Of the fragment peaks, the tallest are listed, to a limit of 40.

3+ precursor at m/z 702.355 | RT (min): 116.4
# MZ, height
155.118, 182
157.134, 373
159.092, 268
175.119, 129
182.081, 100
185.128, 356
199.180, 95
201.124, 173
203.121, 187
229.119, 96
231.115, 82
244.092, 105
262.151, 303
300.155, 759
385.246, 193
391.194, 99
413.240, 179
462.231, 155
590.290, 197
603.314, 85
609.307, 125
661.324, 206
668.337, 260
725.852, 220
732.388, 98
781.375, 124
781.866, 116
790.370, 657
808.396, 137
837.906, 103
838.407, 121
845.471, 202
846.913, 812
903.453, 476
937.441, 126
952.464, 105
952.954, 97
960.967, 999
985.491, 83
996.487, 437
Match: LADLIEDRLEEFAQAESR - 0.99
Modifications: none | Chemical formula: C90H145N25O33 | Explained intensity: 80% | Protein: Aldehyde dehydrogenase domain-containing protein (NEMVEDRAFT_v1g89632, A7RQD4) | Location: 70-87 | Organism: Nematostella vectensis | Neutral mass: 2104.043 Da
What each peak is: 175.119 (y1), 262.151 (y2), 391.194 (y3), 462.231 (y4), 590.290 (y5), 661.324 (y6), 808.396 (y7), 937.441 (y8), 668.337 (y11²⁺), 725.852 (y12²⁺), 790.370 (y13²⁺), 846.913 (y14²⁺), 903.453 (y15²⁺), 960.967 (y16²⁺), 996.487 (y17²⁺), 185.128 (b2), 300.155 (b3), 413.240 (b4), 837.906 (y14-H2O²⁺), 838.407 (y14-NH3²⁺), 952.464 (y16-NH3²⁺), 157.134 (a2), 385.246 (a4), 201.124 (internal DL-CO), 229.119 (internal DL)

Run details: The sample comes from Nematostella vectensis. Digested with trypsin. Data were collected with HCD fragmentation on Q Exactive.